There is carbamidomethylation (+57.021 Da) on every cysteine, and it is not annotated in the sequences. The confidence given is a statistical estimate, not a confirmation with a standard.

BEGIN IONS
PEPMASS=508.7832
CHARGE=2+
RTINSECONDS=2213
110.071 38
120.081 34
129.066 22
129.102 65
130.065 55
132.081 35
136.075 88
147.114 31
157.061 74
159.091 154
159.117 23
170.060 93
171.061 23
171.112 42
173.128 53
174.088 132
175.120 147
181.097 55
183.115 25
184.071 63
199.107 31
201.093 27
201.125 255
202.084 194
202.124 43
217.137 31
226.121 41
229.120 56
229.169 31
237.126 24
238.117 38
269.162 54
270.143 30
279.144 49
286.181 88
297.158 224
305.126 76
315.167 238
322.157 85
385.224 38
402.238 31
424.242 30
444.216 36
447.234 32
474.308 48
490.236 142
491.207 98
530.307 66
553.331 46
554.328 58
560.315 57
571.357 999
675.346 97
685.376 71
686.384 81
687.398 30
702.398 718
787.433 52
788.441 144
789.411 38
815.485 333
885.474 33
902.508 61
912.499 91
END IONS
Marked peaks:
internal PT-CO	171.112
internal SI-CO	173.128
a2	174.088
y1	175.120
internal PT-H2O	181.097
internal SI-H2O	183.115
b2-H2O	184.071
internal PT	199.107
internal SI	201.125
b2	202.084
y5++	286.181
b3-H2O	297.158
b3	315.167
y4	474.308
y5-NH3	554.328
y5	571.357
y6-NH3	685.376
y6	702.398
y7	815.485
y8-NH3	885.474
y8	902.508
Peptide call: NSIMPTVVR - confident, 99%
Modifications: none
Chemical formula: C43H77N13O13S
Precursor mass error: +3.3 ppm
Matched intensity: 61%
Bond coverage: 6 of 8
Residues the ladder does not order: T6-V8

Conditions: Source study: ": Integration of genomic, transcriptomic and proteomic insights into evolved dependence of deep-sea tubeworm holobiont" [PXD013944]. Trophosome proteins extracted, separated by SDS-PAGE, in-gel trypsin digested; LC-MS/MS on LTQ Orbitrap; Mascot search against host and symbiont databases, emPAI quantitation. Sample details: organism: Paraescarpia echinospica with endosymbiont; material: trophosome; setting: deep-sea cold seep. The protein sample was treated with trypsin for digestion. The instrument in this experiment was LTQ Orbitrap.